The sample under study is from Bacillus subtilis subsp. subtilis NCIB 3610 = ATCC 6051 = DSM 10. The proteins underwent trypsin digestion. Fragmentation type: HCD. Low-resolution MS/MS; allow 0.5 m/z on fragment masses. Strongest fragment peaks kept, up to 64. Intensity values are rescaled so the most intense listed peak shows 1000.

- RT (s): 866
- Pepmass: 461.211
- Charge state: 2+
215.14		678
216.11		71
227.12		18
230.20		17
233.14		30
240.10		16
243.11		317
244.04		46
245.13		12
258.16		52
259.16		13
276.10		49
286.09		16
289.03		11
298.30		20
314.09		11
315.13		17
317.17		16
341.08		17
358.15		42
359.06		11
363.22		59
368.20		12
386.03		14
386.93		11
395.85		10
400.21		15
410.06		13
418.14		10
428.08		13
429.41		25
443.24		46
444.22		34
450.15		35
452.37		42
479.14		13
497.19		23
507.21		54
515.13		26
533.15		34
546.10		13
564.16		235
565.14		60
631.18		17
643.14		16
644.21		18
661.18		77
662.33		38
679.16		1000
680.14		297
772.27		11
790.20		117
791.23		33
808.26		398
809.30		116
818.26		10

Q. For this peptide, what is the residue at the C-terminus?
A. Lysine [K].

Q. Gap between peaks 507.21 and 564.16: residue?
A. Gap of 56.95 observed, consistent with residue mass 57.02 for glycine (G).

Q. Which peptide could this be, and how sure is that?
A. LEDGGSSEK
Estimated probability: 99%

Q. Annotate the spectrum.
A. {"276.10": "y2", "363.22": "y3", "450.15": "y4", "507.21": "y5", "564.16": "y6", "679.16": "y7", "808.26": "y8", "243.11": "b2", "358.15": "b3", "258.16": "y2-H2O", "661.18": "y7-H2O", "790.20": "y8-H2O", "215.14": "a2", "359.06": "b3 13C", "565.14": "y6 13C", "662.33": "y7-H2O 13C", "680.14": "y7 13C", "809.30": "y8 13C"}

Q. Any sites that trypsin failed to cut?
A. No site was missed.

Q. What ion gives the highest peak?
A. Peak m/z 679.16 -> y7: the last 7 residues (DGGSSEK), charge 1+.